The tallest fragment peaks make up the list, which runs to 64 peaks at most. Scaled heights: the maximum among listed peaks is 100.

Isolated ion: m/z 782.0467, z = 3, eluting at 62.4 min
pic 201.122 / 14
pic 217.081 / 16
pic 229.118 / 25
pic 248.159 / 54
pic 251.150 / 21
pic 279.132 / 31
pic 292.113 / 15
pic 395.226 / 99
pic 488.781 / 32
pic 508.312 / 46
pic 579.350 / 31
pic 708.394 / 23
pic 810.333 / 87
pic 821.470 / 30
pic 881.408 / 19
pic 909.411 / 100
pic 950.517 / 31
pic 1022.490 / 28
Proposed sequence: LHDTNGDGVLDEQELEALFTK - 99%
Formula: C101H158N26O38 | Calculated mass: 2343.1230 Da | Cleavages seen: 11 of 20 | Neutral mass: 2343.118 Da
Fragment assignments: [(248.159, "y2"), (395.226, "y3"), (508.312, "y4"), (579.350, "y5"), (708.394, "y6"), (821.470, "y7"), (950.517, "y8"), (251.150, "b2"), (810.333, "b8"), (909.411, "b9"), (1022.490, "b10"), (881.408, "a9"), (201.122, "int(LD-CO)"), (217.081, "int(DT)"), (229.118, "int(LD)")]

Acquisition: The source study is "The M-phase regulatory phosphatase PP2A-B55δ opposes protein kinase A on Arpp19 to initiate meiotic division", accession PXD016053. The biological source of the sample is Xenopus laevis. The study asks which phosphatase dephosphorylates Arpp19 at serine 109 to release Xenopus oocytes from prophase arrest in response to progesterone, and identifies PP2A-B55δ. Proteomic analysis by LC-MS/MS was used in support of this work. Digestion protease: trypsin. Data acquired on Q Exactive Plus.